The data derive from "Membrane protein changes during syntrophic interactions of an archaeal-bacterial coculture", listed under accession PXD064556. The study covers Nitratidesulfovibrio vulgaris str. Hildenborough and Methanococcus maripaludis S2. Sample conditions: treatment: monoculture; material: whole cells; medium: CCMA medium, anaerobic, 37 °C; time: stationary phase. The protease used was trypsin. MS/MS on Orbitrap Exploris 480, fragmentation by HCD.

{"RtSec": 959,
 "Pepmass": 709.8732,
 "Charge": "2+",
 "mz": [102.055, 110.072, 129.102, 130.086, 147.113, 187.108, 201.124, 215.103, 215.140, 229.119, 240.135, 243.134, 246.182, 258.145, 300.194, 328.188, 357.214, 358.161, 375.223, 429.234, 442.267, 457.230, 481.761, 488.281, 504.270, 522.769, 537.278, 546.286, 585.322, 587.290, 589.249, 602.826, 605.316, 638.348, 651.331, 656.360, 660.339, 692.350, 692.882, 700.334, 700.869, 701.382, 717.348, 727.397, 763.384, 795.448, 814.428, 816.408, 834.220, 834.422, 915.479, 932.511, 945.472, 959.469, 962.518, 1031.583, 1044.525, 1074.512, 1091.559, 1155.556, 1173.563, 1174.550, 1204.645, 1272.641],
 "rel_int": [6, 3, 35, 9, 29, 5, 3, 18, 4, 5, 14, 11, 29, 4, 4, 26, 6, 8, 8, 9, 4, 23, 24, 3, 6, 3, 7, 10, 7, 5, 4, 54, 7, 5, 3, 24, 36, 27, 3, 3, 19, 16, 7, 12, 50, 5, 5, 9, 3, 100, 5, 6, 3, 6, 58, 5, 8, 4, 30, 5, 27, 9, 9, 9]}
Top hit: VDLEKAASTEEVK
Confidence: almost certain, 99%
Mods: none | Theoretical neutral mass: 1417.7300 Da | Precursor error: +1.3 ppm | Matched intensity: 91% | Protein: Large ribosomal subunit protein eL14 (rpl14e, Q6LZK2) | Position in protein: 56-68 | Organism: Methanococcus maripaludis | Neutral mass: 1417.732 Da | Order not fixed by the main ion series: none
Interpreted peaks: 102.055 is immonium E | 129.102 is y1-H2O | 130.086 is y1-NH3 | 147.113 is y1 | 187.108 is a2 | 201.124 is int DL-CO | 215.103 is b2 | 215.140 is int LE-CO | 229.119 is int DL | 240.135 is int EK-H2O | 243.134 is int LE | 246.182 is y2 | 258.145 is int EK | 300.194 is a3 | 328.188 is b3 | 357.214 is y3-H2O | 358.161 is int DLE | 375.223 is y3 | 429.234 is a4 | 442.267 is int LEKA | 457.230 is b4 | 481.761 is y9++ | 504.270 is y4 | 522.769 is b10++ | 537.278 is y10-H2O++ | 546.286 is y10++ | 585.322 is b5 | 587.290 is b11++ | 602.826 is y11++ | 605.316 is y5 | 638.348 is b6-H2O | 651.331 is y12-H2O++ | 656.360 is b6 | 660.339 is y12++ | 692.350 is y6 | 700.869 is parent-H2O++ | 727.397 is b7 | 763.384 is y7 | 814.428 is b8 | 816.408 is y8-H2O | 834.422 is y8 | 915.479 is b9 | 962.518 is y9 | 1044.525 is b10 | 1091.559 is y10 | 1155.556 is b11-H2O | 1173.563 is b11 | 1204.645 is y11 | 1272.641 is b12
Probable co-eluting peptide: QFIVHGHIAVNGK (2+, m/z 710.40): 488.281 is y5 | 795.448 is y8 | 932.511 is b8 | 1031.583 is y10